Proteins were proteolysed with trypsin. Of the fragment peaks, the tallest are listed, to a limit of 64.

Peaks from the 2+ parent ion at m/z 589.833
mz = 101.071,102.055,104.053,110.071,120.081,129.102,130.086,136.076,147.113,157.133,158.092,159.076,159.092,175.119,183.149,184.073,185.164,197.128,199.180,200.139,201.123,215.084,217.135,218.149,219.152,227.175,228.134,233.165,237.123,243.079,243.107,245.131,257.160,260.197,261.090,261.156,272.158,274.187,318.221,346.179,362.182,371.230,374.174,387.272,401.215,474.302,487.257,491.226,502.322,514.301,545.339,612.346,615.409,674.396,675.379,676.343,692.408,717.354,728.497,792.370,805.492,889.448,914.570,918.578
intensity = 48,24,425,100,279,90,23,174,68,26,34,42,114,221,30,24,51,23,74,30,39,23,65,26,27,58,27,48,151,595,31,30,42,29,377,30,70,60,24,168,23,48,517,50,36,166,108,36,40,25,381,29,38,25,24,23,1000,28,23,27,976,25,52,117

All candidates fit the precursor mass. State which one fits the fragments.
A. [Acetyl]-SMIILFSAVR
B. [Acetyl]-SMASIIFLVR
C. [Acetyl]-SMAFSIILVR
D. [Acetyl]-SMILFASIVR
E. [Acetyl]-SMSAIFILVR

D fits best. Series b and y, matched ions: 8 for A, 5 for B, 5 for C, 11 for D and 5 for E.

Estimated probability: 0.99
Fragment annotation: a1 (102.055), Imm-M (104.053), Imm-F (120.081), y1-NH3 (158.092), int AS (159.076), y1 (175.119), int IL-CO (199.180), int SI (201.123), int MI-CO (217.135), int IL (227.175), b2-H2O (243.079), int MI (245.131), y2-NH3 (257.160), b2 (261.090), int ASI (272.158), y2 (274.187), a3 (346.179), int ASIV (371.230), b3 (374.174), y3 (387.272), y4 (474.302), b4 (487.257), y5 (545.339), y6-H2O (674.396), y6-NH3 (675.379), y6 (692.408), y7 (805.492), y8 (918.578)